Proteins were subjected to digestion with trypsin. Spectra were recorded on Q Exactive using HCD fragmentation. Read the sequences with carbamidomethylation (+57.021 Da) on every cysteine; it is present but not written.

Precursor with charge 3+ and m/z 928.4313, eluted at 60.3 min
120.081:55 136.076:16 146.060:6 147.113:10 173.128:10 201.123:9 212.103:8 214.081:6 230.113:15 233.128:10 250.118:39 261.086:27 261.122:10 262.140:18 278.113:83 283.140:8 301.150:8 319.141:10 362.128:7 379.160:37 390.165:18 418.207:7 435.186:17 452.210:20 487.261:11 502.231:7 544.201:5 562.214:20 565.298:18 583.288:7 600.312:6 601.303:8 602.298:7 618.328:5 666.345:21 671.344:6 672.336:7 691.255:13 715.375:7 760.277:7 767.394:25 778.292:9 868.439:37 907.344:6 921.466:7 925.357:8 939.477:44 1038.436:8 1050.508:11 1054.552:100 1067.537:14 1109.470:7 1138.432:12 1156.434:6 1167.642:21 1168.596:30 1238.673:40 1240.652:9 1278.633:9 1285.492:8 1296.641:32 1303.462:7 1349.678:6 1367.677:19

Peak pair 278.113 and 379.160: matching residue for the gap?
They sit 101.047 apart, and that matches threonine (T) (residue mass 101.048).

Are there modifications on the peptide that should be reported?
Yes, as follows: oxidation to kynurenine on W23.

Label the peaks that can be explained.
immonium F at 120.08 | immonium Y at 136.08 | y1 at 147.11 | internal-TQ-H2O at 212.10 | internal-TQ at 230.11 | internal-PY-CO at 233.13 | a2 at 250.12 | b2-NH3 at 261.09 | internal-PY at 261.12 | y2 at 262.14 | b2 at 278.11 | internal-ATQ-H2O at 283.14 | internal-ATQ at 301.15 | b3 at 379.16 | internal-PYE at 390.17 | y3-NH3 at 435.19 | y3 at 452.21 | internal-PYEGD at 562.21 | y4 at 565.30 | y5 at 666.35 | internal-PYEGDE at 691.26 | y6 at 767.39 | y7 at 868.44 | y8-H2O at 921.47 | y8 at 939.48 | y9-NH3 at 1050.51 | y9 at 1067.54 | b10-H2O at 1138.43 | b10 at 1156.43 | y12-H2O at 1278.63 | b11-H2O at 1285.49 | y12 at 1296.64 | y13-H2O at 1349.68 | y13 at 1367.68

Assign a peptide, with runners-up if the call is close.
NYTPYEGDESFLAGATQATTTLW[+3.9949]DK [90%]

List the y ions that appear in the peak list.
y1, y2, y3, y4, y5, y6, y7, y8, y9, y12 and y13.

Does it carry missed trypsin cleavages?
It has none.